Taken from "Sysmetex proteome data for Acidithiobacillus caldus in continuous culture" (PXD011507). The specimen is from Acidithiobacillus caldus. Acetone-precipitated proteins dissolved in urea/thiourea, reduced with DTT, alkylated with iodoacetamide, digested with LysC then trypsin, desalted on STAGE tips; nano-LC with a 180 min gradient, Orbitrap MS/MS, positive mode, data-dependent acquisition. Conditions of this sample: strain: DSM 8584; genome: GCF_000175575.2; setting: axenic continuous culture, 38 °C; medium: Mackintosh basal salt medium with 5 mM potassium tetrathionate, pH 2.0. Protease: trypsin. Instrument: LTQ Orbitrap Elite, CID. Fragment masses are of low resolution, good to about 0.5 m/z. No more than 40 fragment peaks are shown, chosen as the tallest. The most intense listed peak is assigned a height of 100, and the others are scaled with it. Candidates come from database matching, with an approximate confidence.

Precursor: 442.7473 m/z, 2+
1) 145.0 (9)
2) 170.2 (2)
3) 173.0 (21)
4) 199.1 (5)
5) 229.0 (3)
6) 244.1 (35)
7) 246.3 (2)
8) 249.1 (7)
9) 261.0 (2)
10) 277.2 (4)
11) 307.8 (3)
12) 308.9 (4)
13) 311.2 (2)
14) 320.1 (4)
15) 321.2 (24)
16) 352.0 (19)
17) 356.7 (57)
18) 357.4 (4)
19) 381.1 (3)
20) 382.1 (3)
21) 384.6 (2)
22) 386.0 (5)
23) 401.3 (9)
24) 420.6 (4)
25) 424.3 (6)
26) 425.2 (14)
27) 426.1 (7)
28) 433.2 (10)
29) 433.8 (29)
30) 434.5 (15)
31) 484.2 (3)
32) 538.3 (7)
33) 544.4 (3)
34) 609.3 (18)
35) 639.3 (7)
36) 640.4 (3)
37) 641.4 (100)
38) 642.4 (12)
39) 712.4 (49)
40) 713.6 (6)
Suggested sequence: TAAPGTAAPK 0.99
Theoretical neutral mass: 883.4763 Da
Error: +4.2 ppm
Share of listed intensity explained: 69%
Protein: CBS domain-containing protein (BAE27_06925, A0A1E7YN27)
Order not fixed by the main ion series: T1-A2, G5-K10
Explained peaks:
- 145.0: a2
- 173.0: b2
- 244.1: y2 or b3
- 321.2: y7^2
- 356.7: y8^2
- 433.8: precursor-H2O^2
- 434.5: precursor-NH3^2
- 544.4: y6
- 641.4: y7
- 642.4: y7 M+1
- 712.4: y8
- 713.6: y8 M+1